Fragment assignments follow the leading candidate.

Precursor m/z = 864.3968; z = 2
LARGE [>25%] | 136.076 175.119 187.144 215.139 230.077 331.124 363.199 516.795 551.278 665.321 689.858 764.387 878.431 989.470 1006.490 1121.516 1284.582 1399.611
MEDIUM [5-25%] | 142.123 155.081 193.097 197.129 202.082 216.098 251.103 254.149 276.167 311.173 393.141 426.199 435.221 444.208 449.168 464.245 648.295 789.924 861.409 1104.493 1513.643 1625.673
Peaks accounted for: 175.119 [y1 +R], 276.167 [y2 +T], 363.199 [y3 +S], 464.245 [y4 +T], 551.278 [y5 +S], 665.321 [y6 +N], 764.387 [y7 +V], 878.431 [y8 +N], 1006.490 [y9 +Q], 1121.516 [y10 +D], 1284.582 [y11 +Y], 1399.611 [y12 +D], 1513.643 [y13 +N], 215.139 [b2 +LT], 444.208 [b4 +ND], 648.295 [y6-NH3], 861.409 [y8-NH3], 989.470 [y9-NH3], 1104.493 [y10-NH3], 197.129 [b2-H2O], 311.173 [b3-H2O], 426.199 [b4-H2O], 187.144 [a2], 202.082 [int. NS], 216.098 [int. TN], 230.077 [int. ND], 331.124 [int. TND], 393.141 [int. NDY], 136.076 [imm. Y]
Call: LTNDYDQNVNSTSTR
Assignment confidence: near certain, 99%
Also possible: n/a
Calculated mass: 1726.7758 Da; Precursor mass error: +1.9 ppm; From protein: SusC/RagA family TonB-linked outer membrane protein (GCM10007049_36030, A0A918QAR9); Taxon: Echinicola pacifica; Neutral mass: 1726.779 Da; Residues the ladder does not order: L1-T2

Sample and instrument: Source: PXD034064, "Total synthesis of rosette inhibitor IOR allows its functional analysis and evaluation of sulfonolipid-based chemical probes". Digested with trypsin.